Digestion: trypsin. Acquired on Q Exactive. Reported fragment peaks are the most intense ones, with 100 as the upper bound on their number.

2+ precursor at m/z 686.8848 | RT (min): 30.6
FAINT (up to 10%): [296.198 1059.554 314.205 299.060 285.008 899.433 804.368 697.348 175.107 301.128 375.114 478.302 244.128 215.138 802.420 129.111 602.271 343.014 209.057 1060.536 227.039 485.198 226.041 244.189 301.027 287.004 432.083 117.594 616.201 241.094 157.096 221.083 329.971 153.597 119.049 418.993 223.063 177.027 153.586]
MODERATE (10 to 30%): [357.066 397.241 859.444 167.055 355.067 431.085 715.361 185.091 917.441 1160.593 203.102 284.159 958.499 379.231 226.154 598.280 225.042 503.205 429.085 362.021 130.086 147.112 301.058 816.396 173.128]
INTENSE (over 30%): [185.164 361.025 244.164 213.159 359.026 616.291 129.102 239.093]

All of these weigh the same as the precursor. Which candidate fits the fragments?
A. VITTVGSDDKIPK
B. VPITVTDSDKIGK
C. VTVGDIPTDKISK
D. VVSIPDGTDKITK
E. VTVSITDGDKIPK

A.

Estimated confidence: secure
Peak labels: 185.164 is a2; 244.164 is y2; 213.159 is b2; 129.102 is y1-H2O; 397.241 is b4-H2O; 859.444 is y8; 1160.593 is y11; 958.499 is y9; 226.154 is y2-H2O; 130.086 is y1-NH3; 147.112 is y1; 296.198 is b3-H2O; 1059.554 is y10; 314.205 is b3; 375.114 is int. GSDD; 244.128 is int. VGS; 802.420 is y7